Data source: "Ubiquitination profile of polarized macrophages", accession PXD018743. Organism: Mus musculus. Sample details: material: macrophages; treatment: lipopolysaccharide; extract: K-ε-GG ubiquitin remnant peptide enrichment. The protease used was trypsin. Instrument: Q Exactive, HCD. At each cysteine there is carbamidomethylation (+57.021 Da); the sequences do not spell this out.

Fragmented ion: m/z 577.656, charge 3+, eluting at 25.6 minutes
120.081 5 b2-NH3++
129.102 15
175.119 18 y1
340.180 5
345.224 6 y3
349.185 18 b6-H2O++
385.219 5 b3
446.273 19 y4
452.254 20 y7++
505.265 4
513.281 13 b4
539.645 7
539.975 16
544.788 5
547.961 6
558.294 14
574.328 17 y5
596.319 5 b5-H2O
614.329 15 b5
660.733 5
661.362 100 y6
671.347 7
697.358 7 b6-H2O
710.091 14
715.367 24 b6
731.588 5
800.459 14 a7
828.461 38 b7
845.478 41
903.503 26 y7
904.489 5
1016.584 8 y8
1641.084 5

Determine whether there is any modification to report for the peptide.
Yes, the peptide is modified: a diglycine remnant of ubiquitin on K8.

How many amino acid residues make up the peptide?
Number of residues: 14.

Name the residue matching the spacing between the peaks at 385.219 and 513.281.
The residue matching the gap of 128.062 is glutamine (Q), residue mass 128.059.

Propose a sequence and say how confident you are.
RVEQTTLK(gg)SQTVAR
Probability: 99%

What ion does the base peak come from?
At m/z 661.362: y6, corresponding to the last 6 residues (SQTVAR), charge 1+.

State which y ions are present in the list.
y1, y3, y4, y5, y6, y7 and y8.

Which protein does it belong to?
TBC1 domain family member 13 (Tbc1d13, Q8R3D1), residues 161 to 174.